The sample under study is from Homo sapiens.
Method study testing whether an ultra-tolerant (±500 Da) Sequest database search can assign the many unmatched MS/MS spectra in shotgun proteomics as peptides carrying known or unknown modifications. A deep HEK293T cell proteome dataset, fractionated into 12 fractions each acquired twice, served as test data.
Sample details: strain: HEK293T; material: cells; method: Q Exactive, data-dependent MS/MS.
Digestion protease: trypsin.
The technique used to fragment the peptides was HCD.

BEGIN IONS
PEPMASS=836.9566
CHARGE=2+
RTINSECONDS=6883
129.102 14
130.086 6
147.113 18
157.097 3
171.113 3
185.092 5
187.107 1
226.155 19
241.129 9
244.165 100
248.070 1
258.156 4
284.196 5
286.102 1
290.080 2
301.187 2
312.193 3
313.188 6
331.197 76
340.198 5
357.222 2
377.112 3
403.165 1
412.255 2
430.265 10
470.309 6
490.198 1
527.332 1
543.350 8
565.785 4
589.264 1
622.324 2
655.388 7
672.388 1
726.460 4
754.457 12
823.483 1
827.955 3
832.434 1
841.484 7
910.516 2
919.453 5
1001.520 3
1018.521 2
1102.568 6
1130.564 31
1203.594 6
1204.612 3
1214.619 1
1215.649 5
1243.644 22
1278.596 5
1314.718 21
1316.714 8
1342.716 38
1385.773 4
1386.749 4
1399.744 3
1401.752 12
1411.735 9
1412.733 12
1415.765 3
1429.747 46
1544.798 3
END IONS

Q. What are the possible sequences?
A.
1. TRVLGQVSC[Carbamidomethyl]ELVSPK | 0.99

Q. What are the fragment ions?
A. y1-18 at 129.102, y1-17 at 130.086, y1 at 147.113, internal SP-28 at 157.097, internal LG at 171.113, internal SP at 185.092, internal VS at 187.107, y2-18 at 226.155, b2-17 at 241.129, y2 at 244.165, internal SC[Carbamidomethyl] at 248.070, b2 at 258.156, internal C[Carbamidomethyl]E at 290.080, y3-18 at 313.188, y3 at 331.197, b3-17 at 340.198, b3 at 357.222, internal SC[Carbamidomethyl]E at 377.112, internal C[Carbamidomethyl]EL at 403.165, y4-18 at 412.255, y4 at 430.265, b4 at 470.309, internal SC[Carbamidomethyl]EL at 490.198, b5 at 527.332, y5 at 543.350, b10^2+ at 565.785, b11^2+ at 622.324, b6 at 655.388, y6 at 672.388, a7 at 726.460, b7 at 754.457, b8-18 at 823.483, prec-18^2+ at 827.955, b8 at 841.484, y8 at 919.453, b9 at 1001.520, y9 at 1018.521, a10 at 1102.568, b10 at 1130.564, y11 at 1203.594, a11 at 1215.649, b11 at 1243.644, a12 at 1314.718, b12 at 1342.716, a13 at 1401.752, b13-18 at 1411.735, b13-17 at 1412.733, y13 at 1415.765, b13 at 1429.747

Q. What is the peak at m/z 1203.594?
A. The peak at m/z 1203.594 is the ion y11, which here means the last 11 residues (GQVSCELVSPK), charge 1+.

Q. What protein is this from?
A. Exosome complex component RRP45 (EXOSC9, Q06265), residues 53 to 67.

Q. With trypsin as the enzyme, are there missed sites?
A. 1: after R2.